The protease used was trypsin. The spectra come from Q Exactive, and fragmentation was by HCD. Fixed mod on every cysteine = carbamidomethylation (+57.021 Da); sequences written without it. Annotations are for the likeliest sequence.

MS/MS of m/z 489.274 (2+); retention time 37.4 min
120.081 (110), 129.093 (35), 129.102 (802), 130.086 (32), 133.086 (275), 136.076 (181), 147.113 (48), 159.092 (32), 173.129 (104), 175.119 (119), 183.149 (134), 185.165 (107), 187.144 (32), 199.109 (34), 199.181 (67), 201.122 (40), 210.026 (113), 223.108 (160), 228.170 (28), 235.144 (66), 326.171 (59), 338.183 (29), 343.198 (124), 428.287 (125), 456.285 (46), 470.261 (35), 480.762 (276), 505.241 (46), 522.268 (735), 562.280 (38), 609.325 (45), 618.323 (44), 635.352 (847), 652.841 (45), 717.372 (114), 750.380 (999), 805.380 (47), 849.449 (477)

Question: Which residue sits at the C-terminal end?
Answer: R, arginine.

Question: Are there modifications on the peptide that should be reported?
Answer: No, none.

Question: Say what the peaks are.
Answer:
| m/z | ion |
|---|---|
| 175.119 | y1+ +R |
| 338.183 | y2+ +Y |
| 522.268 | y4+ +PS |
| 635.352 | y5+ +I |
| 750.380 | y6+ +D |
| 849.449 | y7+ +V |
| 228.170 | b2+ +KV |
| 343.198 | b3+ +D |
| 456.285 | b4+ +I |
| 505.241 | y4-NH3+ |
| 618.323 | y5-NH3+ |
| 326.171 | b3-NH3+ |
| 428.287 | a4+ |
| 480.762 | precursor-NH3++ |
| 136.076 | imm. Y |

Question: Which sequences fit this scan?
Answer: KVDIPSYR
Probability correct: 99%
Close rivals: n/a

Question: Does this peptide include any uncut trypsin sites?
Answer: Missed cleavages: 1; C-terminal to K1.

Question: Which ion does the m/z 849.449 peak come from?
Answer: m/z 849.449 is y7+: the last 7 residues (VDIPSYR), charge 1+.

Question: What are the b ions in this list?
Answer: b2, b3 and b4.

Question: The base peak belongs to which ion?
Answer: Identity of m/z 750.380: y6+ - the last 6 residues (DIPSYR), charge 1+.